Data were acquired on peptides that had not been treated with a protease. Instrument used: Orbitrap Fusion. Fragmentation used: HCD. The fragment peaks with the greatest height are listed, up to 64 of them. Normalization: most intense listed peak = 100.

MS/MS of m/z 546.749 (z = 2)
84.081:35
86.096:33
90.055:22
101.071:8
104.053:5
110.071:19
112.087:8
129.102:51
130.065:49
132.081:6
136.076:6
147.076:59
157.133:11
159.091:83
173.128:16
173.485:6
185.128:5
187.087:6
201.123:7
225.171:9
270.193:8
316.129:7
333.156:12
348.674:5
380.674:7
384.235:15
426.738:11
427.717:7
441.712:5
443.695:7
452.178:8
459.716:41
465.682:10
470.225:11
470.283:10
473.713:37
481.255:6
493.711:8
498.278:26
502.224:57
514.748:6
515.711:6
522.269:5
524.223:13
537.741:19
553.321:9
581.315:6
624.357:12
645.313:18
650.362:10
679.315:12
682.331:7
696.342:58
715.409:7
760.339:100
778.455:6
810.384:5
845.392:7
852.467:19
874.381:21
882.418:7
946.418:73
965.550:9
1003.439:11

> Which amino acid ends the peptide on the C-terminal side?
Alanine, A.

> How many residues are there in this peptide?
The peptide is 9 residues long.

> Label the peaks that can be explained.
86.096: imm. L/I | 90.055: y_1 | 104.053: imm. M | 112.087: imm. R-NH3 | 147.076: y_2 | 159.091: imm. W | 270.193: b_2 | 333.156: y_3 | 380.674: b_6^2 | 384.235: b_3 | 470.283: a_4 | 473.713: b_7^2 | 481.255: b_4-NH3 | 493.711: b_8-NH3^2 | 498.278: b_4 | 502.224: b_8^2 | 514.748: parent-CH4SO^2 | 537.741: parent-H2O^2 | 581.315: b_5-CH4SO | 645.313: b_5 | 696.342: b_6-CH4SO | 760.339: b_6 | 882.418: b_7-CH4SO | 946.418: b_7 | 1003.439: b_8

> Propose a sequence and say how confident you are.
RLNNM[+15.9949]DWGA
Certainty: almost certain, 99%

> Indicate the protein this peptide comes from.
Pericentriolar material 1 protein (PCM1, Q15154), residues 28 to 36.